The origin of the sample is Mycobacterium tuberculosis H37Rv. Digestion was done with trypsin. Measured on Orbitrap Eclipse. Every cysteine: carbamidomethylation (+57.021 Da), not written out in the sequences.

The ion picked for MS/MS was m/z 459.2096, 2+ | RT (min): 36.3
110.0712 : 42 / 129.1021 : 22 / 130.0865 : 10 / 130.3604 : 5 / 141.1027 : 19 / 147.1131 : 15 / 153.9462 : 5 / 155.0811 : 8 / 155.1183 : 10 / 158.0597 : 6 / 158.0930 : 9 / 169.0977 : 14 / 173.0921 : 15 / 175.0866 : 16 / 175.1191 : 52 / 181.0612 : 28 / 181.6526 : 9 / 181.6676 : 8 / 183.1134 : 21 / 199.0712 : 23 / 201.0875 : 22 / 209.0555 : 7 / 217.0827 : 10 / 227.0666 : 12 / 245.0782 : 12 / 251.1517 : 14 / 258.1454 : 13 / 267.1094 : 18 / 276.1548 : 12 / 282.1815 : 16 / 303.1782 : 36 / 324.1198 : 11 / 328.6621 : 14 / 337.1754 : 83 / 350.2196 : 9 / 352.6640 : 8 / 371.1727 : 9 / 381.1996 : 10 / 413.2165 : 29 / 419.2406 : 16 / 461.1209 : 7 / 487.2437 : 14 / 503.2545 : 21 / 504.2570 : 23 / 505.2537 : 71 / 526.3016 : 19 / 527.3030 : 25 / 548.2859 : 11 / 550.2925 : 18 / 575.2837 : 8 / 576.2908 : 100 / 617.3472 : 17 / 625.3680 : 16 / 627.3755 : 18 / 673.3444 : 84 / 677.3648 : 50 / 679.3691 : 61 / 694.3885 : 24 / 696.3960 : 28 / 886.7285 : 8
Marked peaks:
  175.12 y1
  303.18 y2
  505.25 y3
  576.29 y4
  673.34 y5
  337.18 y5(2+)
  245.08 b2
  158.09 y1-NH3
  487.24 y3-H2O
  328.66 y5-NH3(2+)
  227.07 b2-H2O
  324.12 b3-H2O
  217.08 a2
  371.17 internal PAW(+15.99)
Candidate: EDPAW(+15.99)QR
Est. probability: 90%
Modified residues: oxidation on W5 | Elemental formula: C39H56N12O14 | Monoisotopic mass: 916.4039 Da | Precursor error: +0.8 ppm | Explained intensity: 39% | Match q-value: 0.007 | Observed mass: 916.405 Da | Order not shown by the fragments: E1-D2